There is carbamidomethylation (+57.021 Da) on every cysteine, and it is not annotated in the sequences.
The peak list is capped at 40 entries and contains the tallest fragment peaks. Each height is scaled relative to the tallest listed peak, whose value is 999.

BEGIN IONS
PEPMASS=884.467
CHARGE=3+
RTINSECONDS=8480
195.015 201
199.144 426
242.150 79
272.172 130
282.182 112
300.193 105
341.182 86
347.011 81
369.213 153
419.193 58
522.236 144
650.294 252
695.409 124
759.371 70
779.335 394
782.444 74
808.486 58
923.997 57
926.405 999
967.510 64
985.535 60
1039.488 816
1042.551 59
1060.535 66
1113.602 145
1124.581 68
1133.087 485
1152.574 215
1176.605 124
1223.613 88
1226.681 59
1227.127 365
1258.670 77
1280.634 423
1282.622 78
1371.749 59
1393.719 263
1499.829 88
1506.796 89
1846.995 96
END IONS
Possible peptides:
#1 VVTSPSFSPDKILGAILFEQTMDR (99%)
Modified residues: none
Matched intensity: 84%
Cleavages seen: 15 of 23
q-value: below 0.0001
From protein: Fructose-bisphosphate aldolase class 1 (fda, P67472)
Position in protein: 57-80
Precursor neutral mass: 2650.379 Da
Stretches of unproven order: P5-F7, P9-K11, T21-R24
Peak labels: 199.144 [b(2)] | 242.150 [LGA internal] | 282.182 [b(3)-H2O] | 300.193 [b(3)] | 341.182 [PDK internal] | 369.213 [b(4)-H2O] | 419.193 [SPSF internal] | 522.236 [y(4)] | 650.294 [y(5)] | 779.335 [y(6)] | 923.997 [y(16)++] | 926.405 [y(7)] | 967.510 [y(17)++] | 1039.488 [y(8)] | 1124.581 [y(20)-NH3++] | 1133.087 [y(20)++] | 1152.574 [y(9)] | 1176.605 [y(21)++] | 1223.613 [y(10)] | 1227.127 [y(22)++] | 1258.670 [b(12)] | 1280.634 [y(11)] | 1371.749 [b(13)] | 1393.719 [y(12)] | 1499.829 [b(15)] | 1506.796 [y(13)] | 1846.995 [y(16)]

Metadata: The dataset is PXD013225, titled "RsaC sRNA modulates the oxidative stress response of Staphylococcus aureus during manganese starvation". Organism(s): Staphylococcus aureus. Conditions of this sample: material: cytoplasmic proteins; method: label-free nanoLC-MS/MS. Proteolysis: trypsin.